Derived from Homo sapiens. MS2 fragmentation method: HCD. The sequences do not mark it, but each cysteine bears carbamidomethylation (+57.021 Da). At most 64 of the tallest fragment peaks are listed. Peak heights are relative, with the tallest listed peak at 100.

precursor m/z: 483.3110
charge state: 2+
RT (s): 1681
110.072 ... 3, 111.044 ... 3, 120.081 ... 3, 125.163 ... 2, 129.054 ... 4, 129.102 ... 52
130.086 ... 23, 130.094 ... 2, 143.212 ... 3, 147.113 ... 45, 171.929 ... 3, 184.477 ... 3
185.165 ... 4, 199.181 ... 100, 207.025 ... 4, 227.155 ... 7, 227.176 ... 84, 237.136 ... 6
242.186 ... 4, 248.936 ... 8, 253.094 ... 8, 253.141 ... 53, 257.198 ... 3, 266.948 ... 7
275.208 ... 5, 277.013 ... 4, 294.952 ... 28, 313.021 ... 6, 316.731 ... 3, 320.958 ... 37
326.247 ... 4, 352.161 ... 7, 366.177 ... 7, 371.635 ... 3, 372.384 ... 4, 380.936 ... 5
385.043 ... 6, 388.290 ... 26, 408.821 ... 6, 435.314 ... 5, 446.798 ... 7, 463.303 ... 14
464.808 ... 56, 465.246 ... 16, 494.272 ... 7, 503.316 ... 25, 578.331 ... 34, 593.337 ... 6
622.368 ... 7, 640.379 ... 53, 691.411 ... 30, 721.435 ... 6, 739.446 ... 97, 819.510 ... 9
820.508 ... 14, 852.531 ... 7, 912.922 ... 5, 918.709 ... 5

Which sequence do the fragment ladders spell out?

The precursor's neutral mass is 964.607 Da, given m/z 483.3110 and charge 2+.

The y series is read from the C-terminus and starts from water plus a proton (19.018):
y1 147.113: +128.095 = K
y2 275.208: +128.095 = K
y3 388.290: +113.082 = L/I
y4 503.316: +115.026 = D
y5 640.379: +137.063 = H
y6 739.446: +99.067 = V
y7 852.531: +113.085 = L/I
Remaining mass between the last y ion and MH+: 113.08 = L/I

Take a proton (1.007) as the start and read the b series from the N-terminus:
b2 227.176: +226.169 = maybe L/I + L/I
b3 326.247: +99.071 = V
b4 463.303: +137.056 = H
b5 578.331: +115.028 = D
b6 691.411: +113.080 = L/I
b7 819.510: +128.099 = K
MH+ less water exceeds the last b ion by 128.09, corresponding to K

Spectrum assigned to ILVHDIKK (calc. 964.607 Da). The mass differences alone cannot distinguish L from I.

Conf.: secure
Identified fragments: immonium H 110.072, y1-H2O 129.102, y1-NH3 130.086, y1 147.113, a2 199.181, b2 227.176, VH internal 237.136, IK internal 242.186, HD internal 253.094, y2-H2O 257.198, y2 275.208, b3 326.247, VHD internal 352.161, HDI internal 366.177, y3 388.290, b4 463.303, LVHD internal 465.246, HDIK internal 494.272, y4 503.316, b5 578.331, y5-H2O 622.368, y5 640.379, b6 691.411, y6-H2O 721.435, y6 739.446, b7 819.510, y7 852.531